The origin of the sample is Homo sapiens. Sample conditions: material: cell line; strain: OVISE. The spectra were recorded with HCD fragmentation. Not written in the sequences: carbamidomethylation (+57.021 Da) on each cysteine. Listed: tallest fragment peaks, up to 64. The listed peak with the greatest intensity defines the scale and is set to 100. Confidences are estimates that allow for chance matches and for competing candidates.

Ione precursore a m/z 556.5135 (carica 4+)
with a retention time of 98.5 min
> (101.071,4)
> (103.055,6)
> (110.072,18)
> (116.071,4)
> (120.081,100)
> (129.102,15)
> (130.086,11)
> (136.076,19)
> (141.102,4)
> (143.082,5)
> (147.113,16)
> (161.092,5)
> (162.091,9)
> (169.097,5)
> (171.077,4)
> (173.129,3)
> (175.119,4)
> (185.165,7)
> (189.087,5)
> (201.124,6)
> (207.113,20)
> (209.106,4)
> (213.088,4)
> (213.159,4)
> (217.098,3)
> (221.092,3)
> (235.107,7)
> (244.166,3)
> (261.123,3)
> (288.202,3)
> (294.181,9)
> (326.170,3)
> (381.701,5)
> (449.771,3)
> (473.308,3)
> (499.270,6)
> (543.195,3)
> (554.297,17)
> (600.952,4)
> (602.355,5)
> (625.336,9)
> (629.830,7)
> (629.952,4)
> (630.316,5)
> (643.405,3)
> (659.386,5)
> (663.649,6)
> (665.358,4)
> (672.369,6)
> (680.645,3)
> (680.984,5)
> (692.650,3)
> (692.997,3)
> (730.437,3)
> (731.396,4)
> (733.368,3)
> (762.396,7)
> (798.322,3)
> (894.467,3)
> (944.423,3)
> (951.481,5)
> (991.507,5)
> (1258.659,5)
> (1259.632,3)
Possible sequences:
  FSTSSSCHAPAVTQHAPYFK (very strong, 99%)
Intensity explained: 71%
From protein: Thioredoxin-dependent peroxide reductase, mitochondrial (PRDX3, P30048)
Measured neutral mass: 2222.025 Da
Order not shown by the fragments: T3-S4, S5-H8, P10-V12, T13-Q14, P17-Y18
Fragment ions: imm Q (101.071), imm H (110.072), imm F (120.081), y1-H2O (129.102), y1-NH3 (130.086), imm Y (136.076), int(AP-CO) (141.102), y1 (147.113), int(ST-CO) (161.092), int(AP) (169.097), int(ST-H2O) (171.077), int(VT-CO) (173.129), int(ST) (189.087), int(VT) (201.124), a2 (207.113), int(HA) (209.106), b2-H2O (217.098), b2 (235.107), int(PY) (261.123), y2 (294.181), y6^2+ (381.701), y4 (554.297), y16^3+ (600.952), y5 (625.336), y11^2+ (629.830), y18^3+ (663.649), y12^2+ (665.358), y19^3+ (692.650), y6 (762.396), y8 (991.507), y11 (1258.659)